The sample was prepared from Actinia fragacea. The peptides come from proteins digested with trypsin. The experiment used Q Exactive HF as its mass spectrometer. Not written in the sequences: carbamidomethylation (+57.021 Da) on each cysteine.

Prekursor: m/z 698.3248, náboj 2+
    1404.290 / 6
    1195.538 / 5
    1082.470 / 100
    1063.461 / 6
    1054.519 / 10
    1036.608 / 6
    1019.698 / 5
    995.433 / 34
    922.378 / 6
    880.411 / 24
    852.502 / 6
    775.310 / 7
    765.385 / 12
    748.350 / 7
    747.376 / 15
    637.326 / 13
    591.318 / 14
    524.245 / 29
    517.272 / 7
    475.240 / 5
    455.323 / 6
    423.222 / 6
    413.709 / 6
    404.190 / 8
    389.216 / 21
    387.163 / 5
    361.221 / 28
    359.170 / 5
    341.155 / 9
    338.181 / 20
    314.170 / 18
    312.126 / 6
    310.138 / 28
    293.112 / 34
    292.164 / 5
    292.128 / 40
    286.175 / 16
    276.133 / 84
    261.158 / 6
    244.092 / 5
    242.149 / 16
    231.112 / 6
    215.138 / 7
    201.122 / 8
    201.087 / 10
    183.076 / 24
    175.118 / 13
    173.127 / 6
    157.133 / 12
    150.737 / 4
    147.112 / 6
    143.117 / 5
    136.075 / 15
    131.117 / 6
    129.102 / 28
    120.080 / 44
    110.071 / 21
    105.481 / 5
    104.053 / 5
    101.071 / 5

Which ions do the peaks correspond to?
| m/z | ion |
|---|---|
| 175.118 | y1 |
| 338.181 | y2 |
| 524.245 | y4 |
| 637.326 | y5 |
| 765.385 | y6 |
| 880.411 | y7 |
| 995.433 | y8 |
| 1082.470 | y9 |
| 201.087 | b2 |
| 314.170 | b3 |
| 747.376 | y6-H2O |
| 183.076 | b2-H2O |
| 286.175 | a3 |
| 101.071 | imm(Q) |
| 136.075 | imm(Y) |

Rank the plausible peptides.
(ac)-SAISDDQIGEYR
Confidence in the match: 99%